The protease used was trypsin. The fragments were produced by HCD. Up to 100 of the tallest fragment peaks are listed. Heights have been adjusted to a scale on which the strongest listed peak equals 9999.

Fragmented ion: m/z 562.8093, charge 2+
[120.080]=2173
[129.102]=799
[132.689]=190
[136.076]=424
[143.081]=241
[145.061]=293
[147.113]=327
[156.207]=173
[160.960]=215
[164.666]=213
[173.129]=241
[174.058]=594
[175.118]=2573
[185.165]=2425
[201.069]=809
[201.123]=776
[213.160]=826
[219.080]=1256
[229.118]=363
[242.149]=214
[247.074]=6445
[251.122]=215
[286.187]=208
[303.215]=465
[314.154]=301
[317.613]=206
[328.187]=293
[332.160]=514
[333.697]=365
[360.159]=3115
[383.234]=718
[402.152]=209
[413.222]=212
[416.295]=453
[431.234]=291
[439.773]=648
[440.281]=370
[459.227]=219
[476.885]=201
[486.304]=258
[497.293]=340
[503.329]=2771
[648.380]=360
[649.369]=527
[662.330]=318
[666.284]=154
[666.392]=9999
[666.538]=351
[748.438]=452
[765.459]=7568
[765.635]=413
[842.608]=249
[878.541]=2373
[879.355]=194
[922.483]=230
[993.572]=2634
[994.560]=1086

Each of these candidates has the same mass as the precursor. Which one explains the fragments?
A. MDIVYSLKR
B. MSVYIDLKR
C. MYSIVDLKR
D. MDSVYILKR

A (MDIVYSLKR).

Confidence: high
Labelled peaks: 136.076 -> immonium Y | 173.129 -> SL-CO internal | 175.118 -> y1 | 185.165 -> IV-CO internal | 201.123 -> SL internal | 213.160 -> IV internal | 219.080 -> a2 | 229.118 -> DI internal | 247.074 -> b2 | 286.187 -> y2-NH3 | 303.215 -> y2 | 328.187 -> DIV internal | 332.160 -> a3 | 333.697 -> y5^2 | 360.159 -> b3 | 383.234 -> y6^2 | 416.295 -> y3 | 431.234 -> a4 | 439.773 -> y7^2 | 459.227 -> b4 | 486.304 -> y4-NH3 | 497.293 -> y8^2 | 503.329 -> y4 | 648.380 -> y5-H2O | 649.369 -> y5-NH3 | 666.392 -> y5 | 748.438 -> y6-NH3 | 765.459 -> y6 | 878.541 -> y7 | 993.572 -> y8